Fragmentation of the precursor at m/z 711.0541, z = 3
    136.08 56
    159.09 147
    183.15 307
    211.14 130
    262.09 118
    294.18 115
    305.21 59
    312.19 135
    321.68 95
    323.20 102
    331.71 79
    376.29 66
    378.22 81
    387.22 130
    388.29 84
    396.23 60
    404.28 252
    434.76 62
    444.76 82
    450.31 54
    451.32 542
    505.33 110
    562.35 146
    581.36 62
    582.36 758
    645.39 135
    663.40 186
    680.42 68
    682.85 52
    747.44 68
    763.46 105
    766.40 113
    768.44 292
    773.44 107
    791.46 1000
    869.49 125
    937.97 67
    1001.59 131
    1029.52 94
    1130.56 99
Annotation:
| m/z | ion |
|---|---|
| 451.32 | y1 |
| 582.36 | y2 |
| 768.44 | y3 |
| 869.49 | y4 |
| 1029.52 | y5 |
| 1130.56 | y6 |
| 404.28 | b1 |
| 505.33 | b2 |
| 562.35 | b3 |
| 663.40 | b4 |
| 791.46 | b5 |
| 1001.59 | b7 |
| 645.39 | b4-H2O |
| 773.44 | b5-H2O |
| 376.29 | a1 |
| 763.46 | a5 |
| 183.15 | int PI-CO |
| 211.14 | int PI |
| 262.09 | int TC[Carbamidomethyl] |
| 294.18 | int PIT-H2O |
| 312.19 | int PIT |
| 159.09 | immonium W |
| 305.21 | intact tag |
Proposed peptide: [TMTpro]-VTGTQPITC[Carbamidomethyl]TWMK[TMTpro] 0.99
Mods: a TMTpro tag on the N-terminus, carbamidomethylation on C9 and a TMTpro tag on K13
Formula: C82[13C]14H157N19[15N]4O26S2
Monoisotopic mass: 2130.1463 Da
Bonds covered: 11 of 12
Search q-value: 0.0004
Source protein: Myosin light chain kinase, smooth muscle (MYLK, Q15746)
Precursor neutral mass: 2130.140 Da
Order not fixed by the main ion series: P6-I7

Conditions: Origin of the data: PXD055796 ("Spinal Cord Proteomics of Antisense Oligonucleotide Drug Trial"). The analysed material came from Homo sapiens. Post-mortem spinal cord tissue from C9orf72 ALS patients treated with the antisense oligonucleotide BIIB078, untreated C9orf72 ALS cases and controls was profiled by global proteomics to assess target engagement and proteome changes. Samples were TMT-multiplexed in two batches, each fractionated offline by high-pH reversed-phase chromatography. Conditions of this sample: run type: fraction series; material: spinal cord tissue; extract: high-pH reversed-phase peptide fraction; fraction: 23. Digestion enzyme: trypsin. The mass spectrometer used was Orbitrap Astral, with HCD as the fragmentation method.